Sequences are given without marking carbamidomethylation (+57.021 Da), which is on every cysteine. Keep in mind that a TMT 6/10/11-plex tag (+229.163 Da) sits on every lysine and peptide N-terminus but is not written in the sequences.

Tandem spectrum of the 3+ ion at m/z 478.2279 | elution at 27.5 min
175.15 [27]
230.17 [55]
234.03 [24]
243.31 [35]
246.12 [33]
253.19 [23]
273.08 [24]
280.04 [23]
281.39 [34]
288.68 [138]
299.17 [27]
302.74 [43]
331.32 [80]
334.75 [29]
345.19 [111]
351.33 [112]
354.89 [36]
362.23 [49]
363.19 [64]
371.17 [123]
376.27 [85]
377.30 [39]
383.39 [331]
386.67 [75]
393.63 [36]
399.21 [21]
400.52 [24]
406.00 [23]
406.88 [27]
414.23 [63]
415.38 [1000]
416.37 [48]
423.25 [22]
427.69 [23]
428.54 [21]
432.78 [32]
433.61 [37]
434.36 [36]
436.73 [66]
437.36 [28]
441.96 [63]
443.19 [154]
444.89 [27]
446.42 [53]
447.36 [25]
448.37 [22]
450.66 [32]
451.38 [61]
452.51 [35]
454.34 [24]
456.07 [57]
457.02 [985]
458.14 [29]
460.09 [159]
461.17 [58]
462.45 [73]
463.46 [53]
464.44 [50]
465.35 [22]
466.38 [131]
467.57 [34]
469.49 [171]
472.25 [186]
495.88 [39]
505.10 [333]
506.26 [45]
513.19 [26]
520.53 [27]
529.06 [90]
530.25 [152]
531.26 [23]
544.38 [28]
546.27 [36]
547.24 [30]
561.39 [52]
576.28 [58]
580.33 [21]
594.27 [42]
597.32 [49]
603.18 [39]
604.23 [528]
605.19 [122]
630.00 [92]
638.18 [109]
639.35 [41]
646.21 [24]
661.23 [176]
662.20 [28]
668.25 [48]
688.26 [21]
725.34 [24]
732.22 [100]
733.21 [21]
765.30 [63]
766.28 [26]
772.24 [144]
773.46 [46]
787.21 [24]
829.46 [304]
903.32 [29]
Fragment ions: y1 +R (175.15), y2 +A (246.12), y3 +H (383.39), y4 +M[+15.9949] (530.25), y5 +M (661.23), y5^2+ (331.32), y6 +A (732.22), y7 +P (829.46), y7^2+ (415.38), b1 +D (345.19), b2 +C (505.10), b3 +V (604.23), b4^2+ +P (351.33), b5 +A (772.24), b6 +M (903.32), b9^2+ +M[+15.9949]HA (630.00), b6-H2O^2+ (443.19), precursor-H2O^3+ (472.25), b2 13C (506.26), y4 13C (531.26), b3 13C (605.19), y5 13C (662.20), y6 13C (733.21)
Putative IDs: {"DCVPAMM[+15.9949]HAR": "98%"}
PTMs: oxidation on M7; Chemical formula: C55[13C]4H98N17[15N]O17S3; Calculated monoisotopic mass: 1431.6624 Da; Backbone bonds with an ion: 9 of 9; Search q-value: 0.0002; Protein match: WASH complex subunit 4 (WASHC4, Q2M389); Position in protein: 639-648; Species: Homo sapiens; Precursor neutral mass: 1431.662 Da; Order not shown by the fragments: none

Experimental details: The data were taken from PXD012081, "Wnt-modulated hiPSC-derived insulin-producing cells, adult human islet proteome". Sample species: Homo sapiens. Recorded for this sample: run type: fraction series; material: hiPSC-derived pancreatic endocrine cells and adult pancreatic islets (mixed in TMT pool); extract: basic pH reversed-phase peptide fraction. Protein digestion was performed with trypsin. MS2 spectra: CID, acquired on Orbitrap Fusion. Fragments were measured at unit resolution, so match them within 0.5 m/z.